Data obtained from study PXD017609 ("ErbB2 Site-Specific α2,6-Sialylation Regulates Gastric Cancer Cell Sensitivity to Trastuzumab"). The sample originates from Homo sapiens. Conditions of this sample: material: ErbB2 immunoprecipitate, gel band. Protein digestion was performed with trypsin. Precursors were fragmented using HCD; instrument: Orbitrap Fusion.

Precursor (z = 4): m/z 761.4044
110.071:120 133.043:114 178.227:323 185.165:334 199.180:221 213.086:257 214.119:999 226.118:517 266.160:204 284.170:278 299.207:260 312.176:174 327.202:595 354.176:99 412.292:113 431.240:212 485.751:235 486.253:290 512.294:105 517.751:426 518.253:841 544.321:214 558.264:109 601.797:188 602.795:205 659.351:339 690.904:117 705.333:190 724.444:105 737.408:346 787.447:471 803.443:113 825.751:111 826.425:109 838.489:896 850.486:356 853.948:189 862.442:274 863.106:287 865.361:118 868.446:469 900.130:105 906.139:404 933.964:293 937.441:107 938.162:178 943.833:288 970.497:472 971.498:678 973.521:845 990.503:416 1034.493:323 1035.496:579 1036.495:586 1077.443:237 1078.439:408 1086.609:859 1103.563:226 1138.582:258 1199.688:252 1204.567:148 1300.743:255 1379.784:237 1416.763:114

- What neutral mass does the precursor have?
  3041.588 Da, which is the difference m/z − 1.00728 multiplied by 4.

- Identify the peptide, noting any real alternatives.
  * GGVLIQRNPQLC(cam)YQDTILWKDIFHK, probability 99%

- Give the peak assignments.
  immonium H = 110.07 | immonium C(cam) = 133.04 | b3 = 214.12 | internal-PQ = 226.12 | y2-H2O = 266.16 | y2 = 284.17 | a4 = 299.21 | b4 = 327.20 | y3 = 431.24 | internal-IQRN = 512.29 | y4 = 544.32 | y5 = 659.35 | b7 = 724.44 | y6 = 787.45 | y19^3 = 825.75 | b8 = 838.49 | y13^2 = 853.95 | y20^3 = 868.45 | y21^3 = 906.14 | y14^2 = 933.96 | y22^3 = 943.83 | b17-NH3^2 = 970.50 | y7 = 973.52 | y15^2 = 990.50 | y8 = 1086.61 | y9 = 1199.69 | y10 = 1300.74